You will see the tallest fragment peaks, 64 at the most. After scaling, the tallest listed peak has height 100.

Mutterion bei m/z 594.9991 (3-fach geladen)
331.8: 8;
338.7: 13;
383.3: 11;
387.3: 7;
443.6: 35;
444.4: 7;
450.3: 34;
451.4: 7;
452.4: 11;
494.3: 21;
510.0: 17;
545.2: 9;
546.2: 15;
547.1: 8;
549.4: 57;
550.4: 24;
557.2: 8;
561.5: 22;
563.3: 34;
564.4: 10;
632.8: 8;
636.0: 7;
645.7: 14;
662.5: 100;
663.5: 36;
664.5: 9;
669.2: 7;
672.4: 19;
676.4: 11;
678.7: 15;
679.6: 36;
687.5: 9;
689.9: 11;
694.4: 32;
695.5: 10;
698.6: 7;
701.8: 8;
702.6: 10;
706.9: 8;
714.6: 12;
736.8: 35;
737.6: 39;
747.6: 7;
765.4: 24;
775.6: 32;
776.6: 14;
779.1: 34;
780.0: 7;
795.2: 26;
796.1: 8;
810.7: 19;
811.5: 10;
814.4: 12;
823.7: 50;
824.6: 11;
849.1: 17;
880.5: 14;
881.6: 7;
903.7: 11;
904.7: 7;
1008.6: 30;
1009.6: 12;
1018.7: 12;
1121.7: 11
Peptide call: HGDALSLADQILVFKR
Confidence: very high, 99%
Formula: C80H131N23O23
Mass error: -1.9 ppm
Share of listed intensity explained: 65%
Bond coverage: 12 of 15
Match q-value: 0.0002
Measured neutral mass: 1781.975 Da
Order taken from the database: S6-L7, F14-R16
Matched peaks:
331.8: 8 y5^2;
338.7: 13 unknown;
383.3: 11 b8^2;
387.3: 7 unknown;
443.6: 35 unknown;
444.4: 7 unknown;
450.3: 34 y3;
451.4: 7 y3+i;
452.4: 11 y7^2;
494.3: 21 b5;
510.0: 17 y8^2;
545.2: 9 y9^2;
546.2: 15 unknown;
547.1: 8 unknown;
549.4: 57 y4;
550.4: 24 y4+i;
557.2: 8 unknown;
561.5: 22 b11^2;
563.3: 34 b6-H2O;
564.4: 10 b6-H2O+i;
632.8: 8 unknown;
636.0: 7 unknown;
645.7: 14 y11^2;
662.5: 100 y5;
663.5: 36 y5+i;
664.5: 9 unknown;
669.2: 7 unknown;
672.4: 19 unknown;
676.4: 11 b7-H2O;
678.7: 15 unknown;
679.6: 36 unknown;
687.5: 9 unknown;
689.9: 11 unknown;
694.4: 32 b7;
695.5: 10 b7+i;
698.6: 7 unknown;
701.8: 8 y12^2;
702.6: 10 unknown;
706.9: 8 unknown;
714.6: 12 unknown;
736.8: 35 unknown;
737.6: 39 y13^2;
747.6: 7 unknown;
765.4: 24 b8;
775.6: 32 y6;
776.6: 14 y6+i;
779.1: 34 unknown;
780.0: 7 unknown;
795.2: 26 y14^2;
796.1: 8 unknown;
810.7: 19 unknown;
811.5: 10 unknown;
814.4: 12 unknown;
823.7: 50 y15^2;
824.6: 11 unknown;
849.1: 17 unknown;
880.5: 14 b9;
881.6: 7 b9+i;
903.7: 11 y7;
904.7: 7 y7+i;
1008.6: 30 b10;
1009.6: 12 b10+i;
1018.7: 12 y8;
1121.7: 11 b11

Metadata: The enzyme used for digestion was trypsin. The fragment scans are low resolution (about ±0.5 m/z).